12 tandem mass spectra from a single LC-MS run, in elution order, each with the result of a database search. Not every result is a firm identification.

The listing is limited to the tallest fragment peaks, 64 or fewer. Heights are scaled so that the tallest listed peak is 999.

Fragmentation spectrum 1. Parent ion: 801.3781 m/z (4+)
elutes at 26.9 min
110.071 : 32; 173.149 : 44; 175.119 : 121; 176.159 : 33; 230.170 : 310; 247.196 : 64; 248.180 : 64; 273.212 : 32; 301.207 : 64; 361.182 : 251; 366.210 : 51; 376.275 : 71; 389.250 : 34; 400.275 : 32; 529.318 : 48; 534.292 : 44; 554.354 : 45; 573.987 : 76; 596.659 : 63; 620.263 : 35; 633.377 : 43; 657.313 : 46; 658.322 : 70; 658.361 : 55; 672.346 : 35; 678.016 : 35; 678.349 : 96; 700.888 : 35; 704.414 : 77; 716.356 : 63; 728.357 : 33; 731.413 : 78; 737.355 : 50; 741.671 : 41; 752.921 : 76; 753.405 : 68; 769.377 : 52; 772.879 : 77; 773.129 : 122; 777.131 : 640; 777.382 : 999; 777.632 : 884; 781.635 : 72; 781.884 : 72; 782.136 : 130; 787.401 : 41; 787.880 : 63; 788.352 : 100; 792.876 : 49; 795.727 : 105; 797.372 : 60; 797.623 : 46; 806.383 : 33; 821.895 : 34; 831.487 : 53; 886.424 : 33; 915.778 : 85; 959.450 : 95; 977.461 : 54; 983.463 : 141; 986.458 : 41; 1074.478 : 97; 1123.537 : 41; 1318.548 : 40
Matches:
  [TMT6plex]-AVEEQ[Deamidated]GDDQDS[Phospho]EK[TMT6plex]SK[TMT6plex]PAGSDGER [85%]
  anything else [15%]
Modifications: a TMT 6/10/11-plex tag on the N-terminus, deamidation on Q5, phosphorylation on S11, a TMT 6/10/11-plex tag on K13 and a TMT 6/10/11-plex tag on K15
Precursor neutral mass: 3201.483 Da
Interpreted peaks:
175.119	y1
230.170	cleaved tag
273.212	a1
301.207	b1
361.182	y3
400.275	b2
529.318	b3
620.263	y6
658.361	b4
787.401	b5
788.352	y8
959.450	b7
1074.478	b8

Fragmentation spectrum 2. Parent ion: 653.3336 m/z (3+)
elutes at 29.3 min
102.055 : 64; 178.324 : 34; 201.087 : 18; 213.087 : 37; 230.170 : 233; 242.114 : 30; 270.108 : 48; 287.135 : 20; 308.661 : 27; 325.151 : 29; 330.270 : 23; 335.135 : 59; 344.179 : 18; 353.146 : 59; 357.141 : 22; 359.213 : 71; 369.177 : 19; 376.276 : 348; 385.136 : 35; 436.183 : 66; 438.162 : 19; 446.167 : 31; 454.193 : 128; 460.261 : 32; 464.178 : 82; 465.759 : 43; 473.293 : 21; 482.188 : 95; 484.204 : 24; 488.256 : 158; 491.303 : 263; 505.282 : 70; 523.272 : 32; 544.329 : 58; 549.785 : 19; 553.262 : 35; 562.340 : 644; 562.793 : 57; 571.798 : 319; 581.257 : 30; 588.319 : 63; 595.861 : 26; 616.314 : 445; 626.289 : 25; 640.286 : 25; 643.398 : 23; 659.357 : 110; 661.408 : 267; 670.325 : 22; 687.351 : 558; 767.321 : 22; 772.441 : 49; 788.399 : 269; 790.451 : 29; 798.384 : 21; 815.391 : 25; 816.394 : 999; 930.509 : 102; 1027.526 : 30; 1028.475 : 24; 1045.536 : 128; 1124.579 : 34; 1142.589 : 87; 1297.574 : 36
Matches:
  [TMT6plex]-EEQAEPDGT[Dehydrated]EVADK[TMT6plex] [85%]
  anything else [15%]
Modifications: a TMT 6/10/11-plex tag on the N-terminus, dehydration on T9 and a TMT 6/10/11-plex tag on K14
Precursor neutral mass: 1956.979 Da
Interpreted peaks:
102.055	Imm-E
201.087	int. AE
213.087	int. PD
230.170	cleaved tag
270.108	int. PDG
353.146	int. PDGT[Dehydrated]
359.213	b1
369.177	int. GT[Dehydrated]EV
376.276	y1
385.136	int. DGT[Dehydrated]E
460.261	a2
465.759	y7^2
473.293	y2-H2O
482.188	int. PDGT[Dehydrated]E
488.256	b2
491.303	y2
523.272	y8^2
544.329	y3-H2O
562.340	y3
562.793	y9-H2O^2
571.798	y9^2
581.257	int. PDGT[Dehydrated]EV
588.319	a3
616.314	b3
643.398	y4-H2O
659.357	a4
661.408	y4
670.325	b4-NH3
687.351	b4
772.441	y5-H2O
788.399	a5
790.451	y5
798.384	b5-H2O
816.394	b5
930.509	y7
1027.526	y8-H2O
1028.475	b7
1045.536	y8
1124.579	y9-H2O
1142.589	y9
1297.574	b10

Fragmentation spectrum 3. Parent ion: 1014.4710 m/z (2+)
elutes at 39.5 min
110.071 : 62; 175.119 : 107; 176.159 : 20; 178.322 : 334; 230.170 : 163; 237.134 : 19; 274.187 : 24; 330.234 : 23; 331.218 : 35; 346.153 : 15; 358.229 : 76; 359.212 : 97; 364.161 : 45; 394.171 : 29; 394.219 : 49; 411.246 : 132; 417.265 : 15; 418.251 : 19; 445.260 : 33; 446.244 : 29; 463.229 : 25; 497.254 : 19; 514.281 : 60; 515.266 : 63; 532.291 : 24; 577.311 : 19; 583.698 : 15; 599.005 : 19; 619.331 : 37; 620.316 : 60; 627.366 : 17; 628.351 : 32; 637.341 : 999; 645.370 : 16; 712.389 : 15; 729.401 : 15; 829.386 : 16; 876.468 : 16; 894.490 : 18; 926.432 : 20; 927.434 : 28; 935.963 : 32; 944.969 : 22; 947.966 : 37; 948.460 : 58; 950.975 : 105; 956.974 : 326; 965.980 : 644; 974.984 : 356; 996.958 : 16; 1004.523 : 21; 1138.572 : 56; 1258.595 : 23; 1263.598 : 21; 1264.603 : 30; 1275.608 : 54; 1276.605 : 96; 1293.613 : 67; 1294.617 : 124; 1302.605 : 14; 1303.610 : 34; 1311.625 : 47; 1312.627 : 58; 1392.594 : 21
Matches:
  [TMT6plex]-QSSLT[Phospho]FQ[Deamidated]SSDPEHVR [85%]
  anything else [15%]
Modifications: a TMT 6/10/11-plex tag on the N-terminus, phosphorylation on T5 and deamidation on Q7
Precursor neutral mass: 2026.927 Da
Interpreted peaks:
110.071	Imm-H
175.119	y1
230.170	cleaved tag
274.187	y2
330.234	a1
346.153	int. PEH-H2O
358.229	b1
364.161	int. PEH
394.219	y3-NH3
411.246	y3
417.265	a2
445.260	b2
463.229	int. PEHV
514.281	b3-H2O
515.266	b3-NH3
532.291	b3
619.331	y5-H2O
620.316	y5-NH3
627.366	b4-H2O
628.351	b4-NH3
637.341	y5
645.370	b4
926.432	y8
1004.523	b7-H3PO4
1293.613	b10-H3PO4

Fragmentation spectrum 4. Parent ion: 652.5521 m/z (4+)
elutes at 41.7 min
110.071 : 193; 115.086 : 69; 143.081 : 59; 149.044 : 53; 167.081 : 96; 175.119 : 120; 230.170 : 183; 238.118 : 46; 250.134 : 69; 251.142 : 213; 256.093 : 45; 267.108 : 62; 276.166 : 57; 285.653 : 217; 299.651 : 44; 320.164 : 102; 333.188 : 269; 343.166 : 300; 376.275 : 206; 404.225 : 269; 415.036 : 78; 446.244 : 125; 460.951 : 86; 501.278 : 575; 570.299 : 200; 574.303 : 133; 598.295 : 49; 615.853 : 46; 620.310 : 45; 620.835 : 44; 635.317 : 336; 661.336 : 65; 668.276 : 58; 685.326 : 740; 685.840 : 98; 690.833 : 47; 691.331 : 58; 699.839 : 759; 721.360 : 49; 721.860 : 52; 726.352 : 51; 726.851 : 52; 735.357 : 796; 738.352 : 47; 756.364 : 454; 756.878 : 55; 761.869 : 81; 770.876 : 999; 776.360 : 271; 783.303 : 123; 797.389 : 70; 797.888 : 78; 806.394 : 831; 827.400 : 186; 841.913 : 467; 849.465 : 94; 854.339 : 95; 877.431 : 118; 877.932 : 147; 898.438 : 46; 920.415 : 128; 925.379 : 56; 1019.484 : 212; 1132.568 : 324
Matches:
  [TMT6plex]-SEQSN[Deamidated]GSVLHEAAAAAADS[Phospho]PAGTR [90%]
Modifications: a TMT 6/10/11-plex tag on the N-terminus, deamidation on N5 and phosphorylation on S19
Precursor neutral mass: 2606.179 Da
Interpreted peaks:
110.071	Imm-H
115.086	int. AA-CO
143.081	int. AA
175.119	y1
230.170	cleaved tag
251.142	y5^2
267.108	int. HE
276.166	y2
285.653	y6-H3PO4^2
333.188	y3
343.166	y7-H3PO4^2
404.225	y4
446.244	b2
501.278	y5
570.299	y6-H3PO4
574.303	b3
635.317	b10^2
661.336	b4
668.276	y6
685.326	y7-H3PO4
690.833	b11-H2O^2
691.331	b11-NH3^2
699.839	b11^2
726.352	b12-H2O^2
726.851	b12-H2O^2+i
735.357	b12^2
756.364	y8-H3PO4
761.869	b13-H2O^2
770.876	b13^2
776.360	b5
783.303	y7
797.389	b14-H2O^2
797.888	b14-NH3^2
806.394	b14^2
827.400	y9-H3PO4
841.913	b15^2
854.339	y8
877.431	b16^2
877.932	b16^2+i
898.438	y10-H3PO4
920.415	b7
925.379	y9
1019.484	b8
1132.568	b9

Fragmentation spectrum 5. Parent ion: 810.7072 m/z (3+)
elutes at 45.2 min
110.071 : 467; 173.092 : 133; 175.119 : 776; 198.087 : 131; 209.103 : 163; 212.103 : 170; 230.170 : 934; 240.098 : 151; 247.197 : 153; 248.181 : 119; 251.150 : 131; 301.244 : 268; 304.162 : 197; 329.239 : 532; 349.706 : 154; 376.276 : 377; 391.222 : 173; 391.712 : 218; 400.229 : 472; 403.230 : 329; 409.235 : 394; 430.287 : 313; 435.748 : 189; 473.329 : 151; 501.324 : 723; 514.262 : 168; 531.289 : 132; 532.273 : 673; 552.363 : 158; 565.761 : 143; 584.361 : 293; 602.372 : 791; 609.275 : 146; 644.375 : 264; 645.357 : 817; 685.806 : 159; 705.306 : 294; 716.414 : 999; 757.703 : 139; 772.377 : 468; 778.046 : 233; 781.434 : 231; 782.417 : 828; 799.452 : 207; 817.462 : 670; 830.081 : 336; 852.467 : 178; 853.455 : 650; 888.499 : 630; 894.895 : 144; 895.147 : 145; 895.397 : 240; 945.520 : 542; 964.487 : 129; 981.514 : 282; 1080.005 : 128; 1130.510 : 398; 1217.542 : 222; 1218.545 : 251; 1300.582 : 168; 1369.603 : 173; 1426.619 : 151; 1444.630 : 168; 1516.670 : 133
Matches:
  [TMT6plex]-VTATNTAGST[Phospho]SC[Methylthio]QAHLQ[Deamidated]VER [90%]
Modifications: a TMT 6/10/11-plex tag on the N-terminus, phosphorylation on T10, methylthio (MMTS) blocking on C12 and deamidation on Q17
Precursor neutral mass: 2429.100 Da
Interpreted peaks:
110.071	Imm-H
173.092	int. TA
175.119	y1
209.103	int. AH
230.170	cleaved tag
251.150	int. HL
301.244	a1
304.162	y2
329.239	b1
391.712	y6^2
403.230	y3
430.287	b2
473.329	a3
501.324	b3
514.262	y4-H2O
532.273	y4
565.761	y9^2
584.361	b4-H2O
602.372	b4
609.275	y10^2
645.357	y5
716.414	b5
778.046	prec-H3PO4^3
782.417	y6
799.452	b6-H2O
817.462	b6
853.455	y7
888.499	b7
945.520	b8
964.487	y8-NH3
981.514	y8
1130.510	y9
1217.542	y10
1218.545	y10+i
1444.630	y13-H3PO4

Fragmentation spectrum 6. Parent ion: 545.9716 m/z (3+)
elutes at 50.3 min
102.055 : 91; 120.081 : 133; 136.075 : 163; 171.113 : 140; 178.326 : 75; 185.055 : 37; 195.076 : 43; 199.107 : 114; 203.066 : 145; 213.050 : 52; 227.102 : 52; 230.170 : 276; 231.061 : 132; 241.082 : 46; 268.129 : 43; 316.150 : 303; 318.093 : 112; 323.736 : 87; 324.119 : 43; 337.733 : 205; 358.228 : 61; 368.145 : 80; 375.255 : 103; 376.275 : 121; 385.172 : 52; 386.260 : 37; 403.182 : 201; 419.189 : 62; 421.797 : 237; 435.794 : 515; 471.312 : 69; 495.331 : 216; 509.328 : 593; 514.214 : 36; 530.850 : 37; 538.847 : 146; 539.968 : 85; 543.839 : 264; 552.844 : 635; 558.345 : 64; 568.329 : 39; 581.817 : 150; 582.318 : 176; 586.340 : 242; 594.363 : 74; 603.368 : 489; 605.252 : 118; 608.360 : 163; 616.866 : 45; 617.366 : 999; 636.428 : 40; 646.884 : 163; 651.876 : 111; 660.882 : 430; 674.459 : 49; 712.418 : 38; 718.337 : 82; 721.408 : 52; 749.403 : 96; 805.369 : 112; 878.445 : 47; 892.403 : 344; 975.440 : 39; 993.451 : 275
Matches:
  [TMT6plex]-SK[TMT6plex]PVFSESLS[Dehydrated]D [70%]
  [TMT6plex]-SK[TMT6plex]PVFSESLSD[Dehydrated] [15%]
Precursor neutral mass: 1634.893 Da
Interpreted peaks under the best match:
102.055	Imm-E
120.081	Imm-F
185.055	y2-H2O
203.066	y2
230.170	cleaved tag
316.150	y3
337.733	b2^2
385.172	y4-H2O
386.260	b3^2
403.182	y4
435.794	b4^2
509.328	b5^2
514.214	y5-H2O
539.968	prec-H2O^3
543.839	b6-H2O^2
552.844	b6^2
608.360	b7-H2O^2
617.366	b7^2
651.876	b8-H2O^2
660.882	b8^2
674.459	b2

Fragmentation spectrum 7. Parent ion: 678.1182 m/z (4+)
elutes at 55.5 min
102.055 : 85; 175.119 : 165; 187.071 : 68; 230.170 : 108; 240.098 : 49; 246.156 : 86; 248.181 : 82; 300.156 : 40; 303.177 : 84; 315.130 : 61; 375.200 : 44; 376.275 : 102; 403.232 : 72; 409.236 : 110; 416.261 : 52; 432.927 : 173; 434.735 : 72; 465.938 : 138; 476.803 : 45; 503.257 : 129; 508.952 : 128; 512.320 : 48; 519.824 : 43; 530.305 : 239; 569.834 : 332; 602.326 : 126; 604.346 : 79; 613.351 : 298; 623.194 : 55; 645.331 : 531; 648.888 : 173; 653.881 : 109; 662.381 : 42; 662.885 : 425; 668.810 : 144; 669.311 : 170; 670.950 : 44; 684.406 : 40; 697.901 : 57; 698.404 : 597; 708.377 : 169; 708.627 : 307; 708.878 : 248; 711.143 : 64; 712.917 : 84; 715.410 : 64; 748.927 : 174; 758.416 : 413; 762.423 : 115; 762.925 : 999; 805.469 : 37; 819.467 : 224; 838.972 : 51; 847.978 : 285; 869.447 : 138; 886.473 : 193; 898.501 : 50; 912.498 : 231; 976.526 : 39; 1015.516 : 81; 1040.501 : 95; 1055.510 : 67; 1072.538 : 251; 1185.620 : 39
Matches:
  [TMT6plex]-K[Succinyl]K[TMT6plex]HADSVAELGEQIDNLQR [85%]
  anything else [15%]
Modifications: a TMT 6/10/11-plex tag on the N-terminus, succinylation on K1 and a TMT 6/10/11-plex tag on K2
Precursor neutral mass: 2708.444 Da
Interpreted peaks:
102.055	Imm-E
175.119	y1
187.071	int. AD
230.170	cleaved tag
300.156	int. VAE
303.177	y2
315.130	int. GEQ
409.236	b6^3
416.261	y3
434.735	y7-H2O^2
465.938	b8^3
476.803	b3^2
508.952	b9^3
512.320	b4^2
530.305	y4
569.834	b5^2
604.346	b6-H2O^2
613.351	b6^2
645.331	y5
653.881	b7-H2O^2
662.885	b7^2
698.404	b8^2
758.416	y6
762.925	b9^2
819.467	b10^2
838.972	b11-H2O^2
847.978	b11^2
869.447	y7-NH3
886.473	y7
912.498	b12^2
976.526	b13^2
1015.516	y8
1055.510	y9-NH3
1072.538	y9
1185.620	y10

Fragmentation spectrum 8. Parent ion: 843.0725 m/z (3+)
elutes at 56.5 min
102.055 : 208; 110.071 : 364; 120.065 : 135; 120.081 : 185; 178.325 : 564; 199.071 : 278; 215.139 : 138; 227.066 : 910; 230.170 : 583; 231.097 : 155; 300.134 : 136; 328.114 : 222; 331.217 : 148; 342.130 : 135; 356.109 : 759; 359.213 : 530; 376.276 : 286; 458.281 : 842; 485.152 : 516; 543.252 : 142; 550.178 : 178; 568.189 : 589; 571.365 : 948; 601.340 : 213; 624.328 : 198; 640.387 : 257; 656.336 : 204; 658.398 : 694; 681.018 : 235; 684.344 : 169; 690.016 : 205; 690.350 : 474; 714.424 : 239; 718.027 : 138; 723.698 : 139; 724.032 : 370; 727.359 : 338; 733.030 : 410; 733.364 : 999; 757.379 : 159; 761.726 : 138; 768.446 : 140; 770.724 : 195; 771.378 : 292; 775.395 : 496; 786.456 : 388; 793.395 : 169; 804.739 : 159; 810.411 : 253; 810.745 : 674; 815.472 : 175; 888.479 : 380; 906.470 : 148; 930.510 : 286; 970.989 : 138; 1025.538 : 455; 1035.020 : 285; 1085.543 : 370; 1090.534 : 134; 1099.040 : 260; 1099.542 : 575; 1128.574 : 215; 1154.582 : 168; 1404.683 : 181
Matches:
  [TMT6plex]-EVLSQGSES[Phospho]FEHIREQELT [90%]
  [TMT6plex]-EVLSQGS[Phospho]ESFEHIREQELT [10%]
Modifications: a TMT 6/10/11-plex tag on the N-terminus and phosphorylation on S9
Precursor neutral mass: 2526.196 Da
Interpreted peaks under the best match:
102.055	y1-H2O
110.071	Imm-H
120.065	y1
120.081	Imm-F
215.139	y2-H2O
230.170	cleaved tag
331.217	a1
359.213	b1
458.281	b2
543.252	int. REQE
571.365	b3
640.387	b4-H2O
658.398	b4
757.379	y6-H2O
768.446	b5-H2O
771.378	b12-H3PO4^2
775.395	y6
786.456	b5
810.411	prec-H3PO4^3
810.745	prec-H3PO4^3+i
888.479	y7
930.510	b7
1025.538	y8
1099.040	b17-H3PO4^2
1099.542	b17-H3PO4^2+i
1128.574	b9-H3PO4
1154.582	y9
1404.683	b11-H3PO4

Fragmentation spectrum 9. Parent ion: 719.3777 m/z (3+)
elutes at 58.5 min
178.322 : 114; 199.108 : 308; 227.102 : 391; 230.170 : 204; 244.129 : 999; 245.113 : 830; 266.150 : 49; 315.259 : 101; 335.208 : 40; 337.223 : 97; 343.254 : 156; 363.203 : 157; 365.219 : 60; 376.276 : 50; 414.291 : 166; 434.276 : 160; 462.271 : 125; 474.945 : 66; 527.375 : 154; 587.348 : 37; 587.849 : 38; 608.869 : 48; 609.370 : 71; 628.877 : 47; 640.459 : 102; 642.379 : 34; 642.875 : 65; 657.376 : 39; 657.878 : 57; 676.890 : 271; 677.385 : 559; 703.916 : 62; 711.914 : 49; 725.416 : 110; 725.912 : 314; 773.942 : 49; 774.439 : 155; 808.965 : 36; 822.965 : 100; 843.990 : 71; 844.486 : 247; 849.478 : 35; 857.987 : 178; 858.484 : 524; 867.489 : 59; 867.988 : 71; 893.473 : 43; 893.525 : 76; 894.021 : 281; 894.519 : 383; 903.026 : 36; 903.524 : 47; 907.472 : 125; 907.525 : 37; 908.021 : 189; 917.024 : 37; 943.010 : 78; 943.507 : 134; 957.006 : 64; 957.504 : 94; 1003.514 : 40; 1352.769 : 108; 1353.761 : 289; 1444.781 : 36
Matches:
  [TMT6plex]-IAIITQREES[Phospho]PPPAVPE [95%]
Modifications: a TMT 6/10/11-plex tag on the N-terminus and phosphorylation on S10
Precursor neutral mass: 2155.111 Da
Interpreted peaks:
227.102	y2-H2O
230.170	cleaved tag
245.113	y2
266.150	int. PPA
315.259	a1
343.254	b1
363.203	int. PPPA
365.219	int. PPAV
414.291	b2
462.271	int. PPPAV
527.375	b3
640.459	b4
642.379	b9^2
676.890	b10-H3PO4^2
725.416	b11-H3PO4^2
773.942	b12-H3PO4^2
857.987	b14-H3PO4^2
907.525	b15-H3PO4^2
1352.769	b10-H3PO4

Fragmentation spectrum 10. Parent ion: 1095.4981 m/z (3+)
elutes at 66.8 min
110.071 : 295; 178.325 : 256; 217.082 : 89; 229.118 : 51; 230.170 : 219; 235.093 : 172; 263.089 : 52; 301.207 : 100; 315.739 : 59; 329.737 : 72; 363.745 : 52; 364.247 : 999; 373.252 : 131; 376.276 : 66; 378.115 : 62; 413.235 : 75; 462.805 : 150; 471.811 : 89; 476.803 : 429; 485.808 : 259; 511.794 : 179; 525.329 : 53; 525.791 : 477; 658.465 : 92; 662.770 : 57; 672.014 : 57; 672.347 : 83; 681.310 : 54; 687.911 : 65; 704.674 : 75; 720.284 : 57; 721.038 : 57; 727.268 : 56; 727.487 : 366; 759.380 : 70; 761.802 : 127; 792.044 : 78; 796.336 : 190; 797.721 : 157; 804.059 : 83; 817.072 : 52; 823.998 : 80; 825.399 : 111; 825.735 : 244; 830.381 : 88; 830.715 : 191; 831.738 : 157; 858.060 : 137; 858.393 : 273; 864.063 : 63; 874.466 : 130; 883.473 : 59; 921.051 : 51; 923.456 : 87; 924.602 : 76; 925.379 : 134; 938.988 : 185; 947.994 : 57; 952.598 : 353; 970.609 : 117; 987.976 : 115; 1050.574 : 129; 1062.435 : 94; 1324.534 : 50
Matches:
  [TMT6plex]-AK[TMT6plex]S[Phospho]PQPPVEEEDEHFDDTVVC[Methylthio]LDT [90%]
Modifications: a TMT 6/10/11-plex tag on the N-terminus, a TMT 6/10/11-plex tag on K2, phosphorylation on S3 and methylthio (MMTS) blocking on C21
Precursor neutral mass: 3283.472 Da
Interpreted peaks:
110.071	Imm-H
217.082	y2-H2O
229.118	int. VE
230.170	cleaved tag
235.093	y2
263.089	int. C[Methylthio]L
301.207	b1
329.737	b2^2
364.247	b3-H3PO4^2
378.115	int. C[Methylthio]LD
413.235	b3^2
476.803	b5-H3PO4^2
525.329	b6-H3PO4^2
525.791	b5^2
658.465	b2
681.310	int. PPVEEE
687.911	b9-H3PO4^2
727.487	b3-H3PO4
874.466	b12-H3PO4^2
923.456	b12^2
938.988	b13-H3PO4^2
952.598	b5-H3PO4
987.976	b13^2
1050.574	b5

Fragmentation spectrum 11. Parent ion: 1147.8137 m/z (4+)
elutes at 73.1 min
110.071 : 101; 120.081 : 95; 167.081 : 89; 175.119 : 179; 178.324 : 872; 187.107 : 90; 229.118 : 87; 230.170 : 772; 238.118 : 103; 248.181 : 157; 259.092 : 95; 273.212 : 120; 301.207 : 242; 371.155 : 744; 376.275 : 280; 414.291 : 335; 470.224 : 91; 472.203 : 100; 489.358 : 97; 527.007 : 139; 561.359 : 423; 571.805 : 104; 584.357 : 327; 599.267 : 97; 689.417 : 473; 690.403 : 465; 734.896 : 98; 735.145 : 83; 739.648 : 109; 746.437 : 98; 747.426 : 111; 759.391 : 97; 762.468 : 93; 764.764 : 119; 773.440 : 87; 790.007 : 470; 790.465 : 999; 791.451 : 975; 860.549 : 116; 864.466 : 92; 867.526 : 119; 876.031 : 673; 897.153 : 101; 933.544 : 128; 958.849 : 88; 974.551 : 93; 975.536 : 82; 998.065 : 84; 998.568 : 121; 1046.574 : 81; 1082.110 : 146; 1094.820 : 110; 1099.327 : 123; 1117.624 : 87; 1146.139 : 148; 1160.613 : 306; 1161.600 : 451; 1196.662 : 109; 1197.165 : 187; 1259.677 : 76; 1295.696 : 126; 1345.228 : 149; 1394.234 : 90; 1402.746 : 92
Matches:
  [TMT6plex]-ALFQTPSADVEEANVS[Phospho]ET[Phospho]GASVEN[Deamidated]GDK[TMT6plex]TFISQLK[TMT6plex]R via the M+1 peak [90%]
Modifications: a TMT 6/10/11-plex tag on the N-terminus, phosphorylation on S16, phosphorylation on T18, deamidation on N24, a TMT 6/10/11-plex tag on K27 and a TMT 6/10/11-plex tag on K34
Precursor neutral mass: 4587.226 Da (M+1 peak)
Interpreted peaks:
120.081	Imm-F
175.119	y1
187.107	int. SV
229.118	int. VE
230.170	cleaved tag
259.092	int. EE
273.212	a1
301.207	b1
371.155	int. PSAD
414.291	b2
470.224	int. PSADV
527.007	y9^3
561.359	b3
584.357	y11^3
599.267	int. PSADVE
689.417	b4
762.468	a5
773.440	b5-NH3
790.007	y9^2
790.465	b5
860.549	y5
867.526	y11-NH3^2
876.031	y11^2
933.544	y12^2
974.551	b7
998.065	y13^2
998.568	y13^2+i
1082.110	y15-H2O^2
1117.624	y16-H2O^2
1146.139	y17-H2O^2
1160.613	b9
1196.662	y18-H3PO4^2
1197.165	y18-H3PO4^2+i
1259.677	b10

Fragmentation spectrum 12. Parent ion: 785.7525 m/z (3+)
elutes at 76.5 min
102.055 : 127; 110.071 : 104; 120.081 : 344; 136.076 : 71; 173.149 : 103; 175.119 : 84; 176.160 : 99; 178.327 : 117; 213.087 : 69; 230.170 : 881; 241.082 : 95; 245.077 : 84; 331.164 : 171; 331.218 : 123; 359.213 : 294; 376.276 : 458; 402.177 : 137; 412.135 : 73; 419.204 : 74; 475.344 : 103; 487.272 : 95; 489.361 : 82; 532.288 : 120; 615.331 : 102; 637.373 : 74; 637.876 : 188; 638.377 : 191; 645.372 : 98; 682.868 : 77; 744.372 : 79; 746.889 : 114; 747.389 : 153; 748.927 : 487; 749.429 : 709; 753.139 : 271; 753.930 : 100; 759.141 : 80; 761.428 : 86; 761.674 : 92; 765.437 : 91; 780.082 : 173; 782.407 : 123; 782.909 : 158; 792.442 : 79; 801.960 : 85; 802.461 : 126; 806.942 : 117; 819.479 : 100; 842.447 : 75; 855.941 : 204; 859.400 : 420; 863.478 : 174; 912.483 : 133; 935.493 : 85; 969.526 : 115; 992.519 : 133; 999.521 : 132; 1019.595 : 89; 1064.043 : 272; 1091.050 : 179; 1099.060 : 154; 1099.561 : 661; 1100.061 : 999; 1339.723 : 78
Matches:
  [TMT6plex]-EQQEDFK[TMT6plex]EAFLLFD[Dehydrated]R [85%]
  anything else [15%]
Modifications: a TMT 6/10/11-plex tag on the N-terminus, a TMT 6/10/11-plex tag on K7 and dehydration on D14
Precursor neutral mass: 2354.236 Da
Interpreted peaks:
102.055	Imm-E
120.081	Imm-F
175.119	y1
230.170	cleaved tag
331.218	a1
359.213	b1
402.177	y3-NH3
419.204	y3
487.272	b2
532.288	y4
615.331	b3
645.372	y5
744.372	b4
746.889	b8^2
747.389	b8^2+i
748.927	y10^2
749.429	y10^2+i
780.082	prec-NH3^3
782.407	b9^2
782.909	b9^2+i
792.442	y6
855.941	b10^2
859.400	b5
863.478	y7
912.483	b11^2
992.519	y8

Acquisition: The sample was obtained from Mus musculus. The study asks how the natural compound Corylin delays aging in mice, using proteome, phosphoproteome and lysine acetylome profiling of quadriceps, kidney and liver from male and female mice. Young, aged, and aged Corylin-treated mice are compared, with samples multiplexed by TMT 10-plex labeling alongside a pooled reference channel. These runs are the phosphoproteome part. Experimental condition: strain: C57BL/6J; material: quadriceps muscle; extract: TiO2 phosphopeptide enrichment (acetyl-lysine flow-through); sex: male; mixed groups: young, aged, aged + Corylin, pooled reference. For digestion, trypsin was used. Acquisition was done on Orbitrap Fusion Lumos.